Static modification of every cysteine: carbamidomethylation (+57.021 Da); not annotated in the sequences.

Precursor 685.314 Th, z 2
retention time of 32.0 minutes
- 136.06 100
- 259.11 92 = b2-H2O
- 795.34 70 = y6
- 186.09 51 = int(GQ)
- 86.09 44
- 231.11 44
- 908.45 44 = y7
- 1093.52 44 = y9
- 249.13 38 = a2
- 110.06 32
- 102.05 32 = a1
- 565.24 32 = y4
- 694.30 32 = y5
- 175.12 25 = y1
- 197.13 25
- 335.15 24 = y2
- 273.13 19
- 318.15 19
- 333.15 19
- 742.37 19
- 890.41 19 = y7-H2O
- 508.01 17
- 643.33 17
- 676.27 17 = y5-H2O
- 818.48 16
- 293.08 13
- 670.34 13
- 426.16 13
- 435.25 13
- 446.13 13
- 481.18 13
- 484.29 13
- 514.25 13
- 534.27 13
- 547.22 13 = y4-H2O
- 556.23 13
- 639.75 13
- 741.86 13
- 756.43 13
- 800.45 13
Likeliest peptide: EFGQLTEETCR
Assignment confidence: confident, 99%
Other possibilities: -
PTMs: only the fixed ones
Molecular formula: C56H88N16O22S
Calculated mass: 1368.5980 Da
Bonds covered: 7 of 10
Precursor neutral mass: 1368.613 Da
Order taken from the database: E1-F2, G3-Q4, E8-T9

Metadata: For digestion, trypsin was used.